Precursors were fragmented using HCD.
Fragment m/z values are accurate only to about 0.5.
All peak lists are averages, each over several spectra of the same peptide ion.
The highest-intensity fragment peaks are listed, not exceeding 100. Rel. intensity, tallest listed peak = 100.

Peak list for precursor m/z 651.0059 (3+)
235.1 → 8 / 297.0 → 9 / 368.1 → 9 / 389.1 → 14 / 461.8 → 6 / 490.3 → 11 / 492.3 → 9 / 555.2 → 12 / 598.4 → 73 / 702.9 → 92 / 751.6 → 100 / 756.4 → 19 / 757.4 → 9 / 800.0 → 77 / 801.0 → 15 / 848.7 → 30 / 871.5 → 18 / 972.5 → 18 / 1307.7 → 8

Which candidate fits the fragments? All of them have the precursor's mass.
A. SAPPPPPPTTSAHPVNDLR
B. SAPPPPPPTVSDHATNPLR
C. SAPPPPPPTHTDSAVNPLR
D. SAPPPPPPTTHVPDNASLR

C - SAPPPPPPTHTDSAVNPLR. b and y ion matches: 6 for A, 7 for B, 11 for C and 7 for D.

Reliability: almost certain
Assignments: 490.3 [b10++] | 555.2 [y10++] | 598.4 [y5 or b12++] | 702.9 [y13++] | 751.6 [y14++] | 756.4 [y7] | 757.4 [y7 isotope] | 800.0 [y15++] | 848.7 [y16++] | 871.5 [y8] | 972.5 [y9] | 1307.7 [y12]